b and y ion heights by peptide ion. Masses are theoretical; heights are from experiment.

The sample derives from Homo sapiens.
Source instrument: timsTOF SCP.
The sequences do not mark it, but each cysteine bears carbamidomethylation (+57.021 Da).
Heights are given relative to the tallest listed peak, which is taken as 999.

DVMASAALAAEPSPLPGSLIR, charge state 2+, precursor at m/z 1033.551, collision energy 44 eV
mz:504.212 ab:755 (b5)
mz:642.393 ab:662 (y6)
mz:646.286 ab:709 (b7)
mz:759.371 ab:906 (b8)
mz:830.408 ab:999 (b9)
mz:852.530 ab:523 (y8)
mz:901.445 ab:755 (b10)
mz:1030.487 ab:256 (b11)
mz:1036.615 ab:395 (y10)
mz:1165.658 ab:616 (y11)
mz:1236.695 ab:349 (y12)

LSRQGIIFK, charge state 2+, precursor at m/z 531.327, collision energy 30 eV
mz:294.181 ab:371 (y2)
mz:407.265 ab:435 (y3)
mz:520.349 ab:267 (y4)
mz:542.305 ab:307 (b5)
mz:577.371 ab:509 (y5)
mz:655.389 ab:722 (b6)
mz:768.473 ab:999 (b7)
mz:915.541 ab:228 (b8)

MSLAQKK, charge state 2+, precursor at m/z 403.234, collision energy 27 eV
mz:275.208 ab:484 (y2)
mz:332.164 ab:515 (b3)
mz:474.303 ab:118 (y4)
mz:587.388 ab:211 (y5)
mz:659.354 ab:360 (b6)
mz:674.420 ab:999 (y6)